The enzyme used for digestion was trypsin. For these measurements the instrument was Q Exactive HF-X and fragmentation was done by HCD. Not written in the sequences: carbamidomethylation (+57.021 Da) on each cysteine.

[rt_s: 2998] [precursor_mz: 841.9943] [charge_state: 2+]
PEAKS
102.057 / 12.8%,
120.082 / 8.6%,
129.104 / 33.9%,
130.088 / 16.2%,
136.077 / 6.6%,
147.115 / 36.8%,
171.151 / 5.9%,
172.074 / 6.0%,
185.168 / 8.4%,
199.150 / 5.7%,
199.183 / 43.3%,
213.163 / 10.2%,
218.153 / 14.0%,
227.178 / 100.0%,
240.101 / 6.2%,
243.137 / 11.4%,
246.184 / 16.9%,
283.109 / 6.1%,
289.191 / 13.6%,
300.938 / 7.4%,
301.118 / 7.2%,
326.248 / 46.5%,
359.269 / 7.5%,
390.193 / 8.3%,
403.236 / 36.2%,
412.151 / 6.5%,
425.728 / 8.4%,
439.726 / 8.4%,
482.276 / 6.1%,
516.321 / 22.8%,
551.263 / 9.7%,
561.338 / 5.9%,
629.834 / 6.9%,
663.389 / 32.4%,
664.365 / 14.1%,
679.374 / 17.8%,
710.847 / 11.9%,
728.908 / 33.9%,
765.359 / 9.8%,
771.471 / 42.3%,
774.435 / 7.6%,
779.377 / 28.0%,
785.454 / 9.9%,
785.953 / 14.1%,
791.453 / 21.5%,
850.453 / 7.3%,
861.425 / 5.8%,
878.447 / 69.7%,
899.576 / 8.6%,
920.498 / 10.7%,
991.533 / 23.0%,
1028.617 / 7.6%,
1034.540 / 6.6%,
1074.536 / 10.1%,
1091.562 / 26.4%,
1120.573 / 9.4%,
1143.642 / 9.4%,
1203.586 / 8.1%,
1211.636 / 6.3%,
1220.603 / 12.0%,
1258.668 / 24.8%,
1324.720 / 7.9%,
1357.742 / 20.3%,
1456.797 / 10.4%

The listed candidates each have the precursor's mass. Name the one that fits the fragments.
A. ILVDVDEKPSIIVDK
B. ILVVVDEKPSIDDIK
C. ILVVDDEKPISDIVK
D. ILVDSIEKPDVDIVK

C. Matched b and y ion counts: 11 for A, 10 for B, 16 for C and 11 for D.

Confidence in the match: 99%
Annotation: y1 at 147.115 | y2 at 246.184 | y3 at 359.269 | y7 at 771.471 | y8 at 899.576 | y9 at 1028.617 | y10 at 1143.642 | y11 at 1258.668 | y11^2 at 629.834 | y12 at 1357.742 | y12^2 at 679.374 | y13 at 1456.797 | y13^2 at 728.908 | y14^2 at 785.454 | b2 at 227.178 | b3 at 326.248 | b12 at 1324.720 | y1-18 at 129.104 | y1-17 at 130.088 | a2 at 199.183 | LV-28 internal at 185.168 | LV internal at 213.163 | immonium E at 102.057 | y14^2 iso1 at 785.953